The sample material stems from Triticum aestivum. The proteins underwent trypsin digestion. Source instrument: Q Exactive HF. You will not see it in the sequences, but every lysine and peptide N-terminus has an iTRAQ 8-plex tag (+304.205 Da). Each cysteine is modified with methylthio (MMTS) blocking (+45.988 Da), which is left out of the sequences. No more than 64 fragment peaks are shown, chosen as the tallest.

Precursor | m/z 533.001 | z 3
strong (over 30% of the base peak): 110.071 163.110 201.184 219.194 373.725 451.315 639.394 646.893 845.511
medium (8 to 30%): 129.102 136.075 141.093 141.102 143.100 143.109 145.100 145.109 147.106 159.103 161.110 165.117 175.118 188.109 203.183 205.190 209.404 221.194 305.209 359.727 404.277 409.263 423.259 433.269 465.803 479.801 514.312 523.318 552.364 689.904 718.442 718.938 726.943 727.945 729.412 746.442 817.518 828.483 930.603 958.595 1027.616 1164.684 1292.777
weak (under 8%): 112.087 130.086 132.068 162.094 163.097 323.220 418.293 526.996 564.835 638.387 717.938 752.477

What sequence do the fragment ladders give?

The precursor ion (m/z 533.001, charge 3+) has a neutral mass of 1595.981 Da.

y ions: C-terminus first, starting mass water plus a proton (19.018):
y1 451.315: +432.297 = K(+304.21)
y2 552.364: +101.049 = T
y3 639.394: +87.030 = S
y4 752.477: +113.083 = L/I
End of the y ladder to MH+: 844.51 = an unassigned stretch

We read the b series from the N-terminus, starting from a proton (1.007):
b1 404.277: +403.270 = V with the terminal +304.21
b? 746.442: +342.165 = perhaps R + W (order unknown)
b? 845.511: +99.069 = V
b? 958.595: +113.084 = L/I
Last b ion to MH+ minus water: 620.38 = an unassigned stretch

Putting the steps together: V<gap 342.165>VLSTK. This is not a full sequence. L = Leu or Ile.

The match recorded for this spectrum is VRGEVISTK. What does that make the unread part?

The gap of 342.165 is RGE, calculated 342.165.
Peptide mass: 1595.982 Da (calculated).

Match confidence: near certain, 99%
Identified fragments: 112.09: Imm-R-NH3, 305.21: cleaved tag, 373.73: b4++, 404.28: b1, 423.26: b5++, 451.32: y1, 479.80: b6++, 514.31: b7-H2O++, 523.32: b7++, 527.00: p-H2O+++, 552.36: y2, 564.84: b8-H2O++, 639.39: y3, 729.41: b4-NH3, 746.44: b4, 752.48: y4, 817.52: a5, 828.48: b5-NH3, 845.51: b5, 930.60: a6, 958.60: b6, 1027.62: b7-H2O